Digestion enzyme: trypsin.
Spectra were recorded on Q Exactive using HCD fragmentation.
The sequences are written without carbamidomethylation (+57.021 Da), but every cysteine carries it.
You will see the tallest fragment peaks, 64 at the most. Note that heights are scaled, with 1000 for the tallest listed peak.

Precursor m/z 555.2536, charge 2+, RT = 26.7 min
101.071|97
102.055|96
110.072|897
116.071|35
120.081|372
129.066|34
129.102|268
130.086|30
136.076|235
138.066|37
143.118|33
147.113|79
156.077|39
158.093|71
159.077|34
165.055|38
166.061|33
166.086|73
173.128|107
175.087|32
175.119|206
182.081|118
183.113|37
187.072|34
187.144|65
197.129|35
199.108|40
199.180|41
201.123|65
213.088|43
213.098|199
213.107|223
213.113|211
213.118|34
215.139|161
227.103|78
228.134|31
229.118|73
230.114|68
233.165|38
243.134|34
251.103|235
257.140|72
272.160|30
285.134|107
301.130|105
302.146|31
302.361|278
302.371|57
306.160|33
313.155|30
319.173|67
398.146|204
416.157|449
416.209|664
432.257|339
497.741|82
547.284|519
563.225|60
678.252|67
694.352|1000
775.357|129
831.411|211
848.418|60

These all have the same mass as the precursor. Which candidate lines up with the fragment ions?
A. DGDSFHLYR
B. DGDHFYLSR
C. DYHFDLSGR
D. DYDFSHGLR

C, DYHFDLSGR. A count of matched b and y ions gives 2 for A, 2 for B, 11 for C and 4 for D.

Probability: 0.99
Matched peaks: 694.352 y(6) | 110.072 Imm-H | 416.209 y(7)++ | 547.284 y(5) | 416.157 b(3) | 120.081 Imm-F | 432.257 y(4) | 251.103 a(2) | 136.076 Imm-Y | 831.411 y(7) | 175.119 y(1) | 398.146 b(3)-H2O | 173.128 internal LS-CO | 285.134 internal HF | 301.130 internal YH | 497.741 y(8)++ | 229.118 internal DL | 257.140 internal HF-CO | 158.093 y(1)-NH3 | 319.173 y(3) | 678.252 b(5) | 201.123 internal LS | 563.225 b(4) | 183.113 internal LS-H2O | 302.146 y(3)-NH3